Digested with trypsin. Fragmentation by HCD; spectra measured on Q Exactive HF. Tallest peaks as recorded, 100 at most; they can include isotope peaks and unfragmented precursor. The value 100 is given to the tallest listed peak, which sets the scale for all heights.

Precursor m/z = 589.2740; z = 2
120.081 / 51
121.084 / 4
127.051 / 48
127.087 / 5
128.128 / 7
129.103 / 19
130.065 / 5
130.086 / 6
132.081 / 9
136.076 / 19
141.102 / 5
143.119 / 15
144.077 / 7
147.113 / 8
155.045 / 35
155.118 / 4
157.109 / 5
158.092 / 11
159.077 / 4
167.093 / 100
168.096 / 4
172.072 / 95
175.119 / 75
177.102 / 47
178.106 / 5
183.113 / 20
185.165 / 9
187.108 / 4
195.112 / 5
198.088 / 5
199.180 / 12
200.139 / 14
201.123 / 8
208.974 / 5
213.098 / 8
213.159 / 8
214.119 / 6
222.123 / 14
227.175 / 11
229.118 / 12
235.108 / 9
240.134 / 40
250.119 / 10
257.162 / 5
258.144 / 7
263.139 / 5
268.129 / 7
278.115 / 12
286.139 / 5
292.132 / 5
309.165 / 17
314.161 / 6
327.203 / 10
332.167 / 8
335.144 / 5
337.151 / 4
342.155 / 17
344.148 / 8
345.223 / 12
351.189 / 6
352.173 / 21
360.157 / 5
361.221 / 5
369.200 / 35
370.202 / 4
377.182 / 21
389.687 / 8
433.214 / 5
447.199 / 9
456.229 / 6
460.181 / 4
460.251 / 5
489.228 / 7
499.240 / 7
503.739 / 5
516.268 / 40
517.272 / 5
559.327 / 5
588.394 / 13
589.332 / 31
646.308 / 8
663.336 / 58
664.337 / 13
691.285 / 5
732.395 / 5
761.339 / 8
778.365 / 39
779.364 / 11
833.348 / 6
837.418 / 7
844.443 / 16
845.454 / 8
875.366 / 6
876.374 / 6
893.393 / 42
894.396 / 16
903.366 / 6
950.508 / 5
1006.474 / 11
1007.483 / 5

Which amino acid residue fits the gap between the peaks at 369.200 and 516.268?
That is a gap of 147.068, so it matches phenylalanine (F) (residue mass 147.068).

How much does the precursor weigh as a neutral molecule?
1176.533 Da, found by subtracting 1.00728 from the m/z and multiplying the difference by 2.

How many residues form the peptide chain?
A total of 9 residues.

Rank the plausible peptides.
GNLDDFFH(+57.02)R
P(correct): 0.90

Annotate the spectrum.
  175.119 y1
  369.200 y2
  516.268 y3
  663.336 y4
  778.365 y5
  389.687 y5^2
  893.393 y6
  447.199 y6^2
  1006.474 y7
  503.739 y7^2
  172.072 b2
  157.109 y1-H2O
  158.092 y1-NH3
  351.189 y2-H2O
  352.173 y2-NH3
  499.240 y3-NH3
  646.308 y4-NH3
  761.339 y5-NH3
  155.045 b2-NH3
  268.129 b3-NH3
  144.077 a2
  257.162 a3
  201.123 internal-LD-CO
  229.118 internal-LD
  314.161 internal-FH(+57.02)-CO
  342.155 internal-FH(+57.02)
  344.148 internal-LDD
  489.228 internal-FFH(+57.02)
  120.081 imm(F)
  121.084 imm(F)+i
  370.202 y2+i
  517.272 y3+i
  664.337 y4+i
  779.364 y5+i
  894.396 y6+i
  1007.483 y7+i

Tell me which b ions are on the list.
b2.